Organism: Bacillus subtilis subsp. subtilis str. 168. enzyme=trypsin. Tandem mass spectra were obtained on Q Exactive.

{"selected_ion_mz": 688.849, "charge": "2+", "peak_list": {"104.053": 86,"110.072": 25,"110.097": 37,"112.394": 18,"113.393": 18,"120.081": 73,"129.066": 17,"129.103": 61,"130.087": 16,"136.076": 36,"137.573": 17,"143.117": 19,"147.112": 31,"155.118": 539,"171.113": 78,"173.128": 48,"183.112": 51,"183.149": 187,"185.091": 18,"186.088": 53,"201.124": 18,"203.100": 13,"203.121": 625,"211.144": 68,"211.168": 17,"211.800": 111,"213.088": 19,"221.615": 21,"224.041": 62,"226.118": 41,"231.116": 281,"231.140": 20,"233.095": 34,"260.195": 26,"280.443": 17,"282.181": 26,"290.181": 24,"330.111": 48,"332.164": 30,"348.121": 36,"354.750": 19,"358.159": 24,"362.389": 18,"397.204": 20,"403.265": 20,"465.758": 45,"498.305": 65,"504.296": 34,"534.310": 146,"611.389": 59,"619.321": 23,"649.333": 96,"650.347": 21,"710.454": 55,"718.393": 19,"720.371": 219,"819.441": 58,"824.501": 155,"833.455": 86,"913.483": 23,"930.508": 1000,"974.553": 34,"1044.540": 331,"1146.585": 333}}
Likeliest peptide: VMTDPIADMLTR[+14.0157] (prob. 0.90)
Modified residues: methylation on R12
Calculated mass: 1375.6840 Da
Explained intensity: 59%
Bond coverage: 9 of 11
Source protein: Small ribosomal subunit protein uS8 (rpsH, P12879)
Species: Bacillus subtilis
Measured neutral mass: 1375.683 Da
Stretches of unproven order: V1-M2, T11-R12
Peak labels: 104.053 = immonium M, 183.149 = int(PI-CO), 185.091 = int(DP-CO), 203.121 = a2, 211.144 = int(PI), 213.088 = int(DP), 231.116 = b2, 233.095 = int(MT), 282.181 = int(PIA), 290.181 = y2, 330.111 = int(MTD-H2O), 332.164 = b3, 348.121 = int(MTD), 403.265 = y3, 465.758 = y8++, 534.310 = y4, 649.333 = y5, 720.371 = y6, 833.455 = y7, 913.483 = y8-NH3, 930.508 = y8, 1146.585 = y10